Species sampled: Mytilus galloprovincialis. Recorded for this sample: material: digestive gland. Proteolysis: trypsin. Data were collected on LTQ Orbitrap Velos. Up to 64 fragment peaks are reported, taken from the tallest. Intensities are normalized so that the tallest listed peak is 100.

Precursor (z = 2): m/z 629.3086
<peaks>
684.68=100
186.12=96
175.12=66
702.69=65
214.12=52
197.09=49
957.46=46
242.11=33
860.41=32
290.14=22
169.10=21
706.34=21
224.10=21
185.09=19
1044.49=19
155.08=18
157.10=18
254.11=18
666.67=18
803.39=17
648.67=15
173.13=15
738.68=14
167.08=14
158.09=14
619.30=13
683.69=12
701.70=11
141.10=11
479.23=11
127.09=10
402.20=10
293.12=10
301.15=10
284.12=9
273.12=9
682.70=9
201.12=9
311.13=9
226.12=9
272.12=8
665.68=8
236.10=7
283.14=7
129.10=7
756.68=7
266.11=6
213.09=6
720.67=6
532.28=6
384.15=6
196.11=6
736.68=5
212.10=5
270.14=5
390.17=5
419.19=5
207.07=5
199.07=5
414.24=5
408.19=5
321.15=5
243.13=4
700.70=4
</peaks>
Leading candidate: NVSPGPSSIEDR
Conf.: 99%
Lower-ranked matches: none close
PTMs: none; Chemical formula: C51H84N16O21; Calculated monoisotopic mass: 1256.5997 Da; Precursor mass error: +2.3 ppm; Intensity explained: 64%; Bonds covered: 10 of 11; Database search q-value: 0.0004; Source protein: Coatomer subunit alpha (MGAL_10B085042, A0A8B6EAM9); Species: Mytilus galloprovincialis
Fragment annotation:
int(PG-28)	127.09
int(PG)	155.08
int(SP-28)	157.10
y1-17	158.09
int(SP-18)	167.08
int(SI-28)	173.13
y1	175.12
int(SP)	185.09
a2	186.12
b2-18	196.11
b2-17	197.09
int(SI)	201.12
b2	214.12
int(SPG-18)	224.10
int(SPG)	242.11
int(IE)	243.13
int(PSS-18)	254.11
int(PSS)	272.12
y2-17	273.12
b3-18	283.14
b3-17	284.12
y2	290.14
b3	301.15
y7^2+	402.20
y3	419.19
y9^2+	479.23
y4	532.28
y5	619.30
y6	706.34
y7	803.39
y8	860.41
y9	957.46
y10	1044.49